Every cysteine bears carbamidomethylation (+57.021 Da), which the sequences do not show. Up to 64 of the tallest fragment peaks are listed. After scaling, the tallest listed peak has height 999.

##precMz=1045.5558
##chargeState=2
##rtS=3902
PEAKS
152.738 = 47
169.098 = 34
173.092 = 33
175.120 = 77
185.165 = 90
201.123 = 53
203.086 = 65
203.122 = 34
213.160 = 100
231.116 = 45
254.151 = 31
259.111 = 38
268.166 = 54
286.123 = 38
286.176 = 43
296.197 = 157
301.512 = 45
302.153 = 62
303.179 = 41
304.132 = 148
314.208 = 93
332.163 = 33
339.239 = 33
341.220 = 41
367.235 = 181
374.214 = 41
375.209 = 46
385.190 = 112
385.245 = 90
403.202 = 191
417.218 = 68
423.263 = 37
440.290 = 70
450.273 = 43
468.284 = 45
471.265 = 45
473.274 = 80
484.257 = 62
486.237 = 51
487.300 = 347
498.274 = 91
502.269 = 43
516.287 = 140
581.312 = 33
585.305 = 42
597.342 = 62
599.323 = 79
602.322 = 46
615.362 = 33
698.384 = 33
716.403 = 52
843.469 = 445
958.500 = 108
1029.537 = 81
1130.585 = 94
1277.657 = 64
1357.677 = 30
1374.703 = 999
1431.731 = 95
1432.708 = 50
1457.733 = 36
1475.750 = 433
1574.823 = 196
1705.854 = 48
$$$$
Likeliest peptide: VLTAMVTPFTADGALDLAGAR - 99%
Elemental formula: C92H152N24O29S; Calculated monoisotopic mass: 2089.0878 Da; Mass error: +4.4 ppm; Matched intensity: 82%; Bond coverage: 16 of 20; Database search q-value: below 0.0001; Precursor neutral mass: 2089.097 Da; Order not fixed by the main ion series: V1-L2, G13-L15, G19-A20
Ion assignments:
mz,ion
175.120,y(1)
303.179,y(3)
374.214,y(4)
487.300,y(5)
602.322,y(6)
843.469,y(9)
958.500,y(10)
1029.537,y(11)
1130.585,y(12)
1277.657,y(13)
1374.703,y(14)
1475.750,y(15)
1574.823,y(16)
1705.854,y(17)
213.160,b(2)
314.208,b(3)
385.245,b(4)
516.287,b(5)
615.362,b(6)
716.403,b(7)
585.305,y(6)-NH3
1457.733,y(15)-H2O
296.197,b(3)-H2O
367.235,b(4)-H2O
498.274,b(5)-H2O
597.342,b(6)-H2O
698.384,b(7)-H2O
1357.677,b(14)-H2O
185.165,a(2)
173.092,internal TA
201.123,internal VT
203.086,internal AM
203.122,internal MV-CO
231.116,internal MV
268.166,internal LTA-H2O
286.123,internal TAM-H2O
286.176,internal LTA
302.153,internal AMV
304.132,internal TAM
332.163,internal MVT
403.202,internal TAMV
417.218,internal LTAM

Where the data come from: The biological material was derived from Streptomyces peucetius subsp. caesius. The digesting enzyme was trypsin. Instrument used: Q Exactive HF. Fragmentation used: HCD.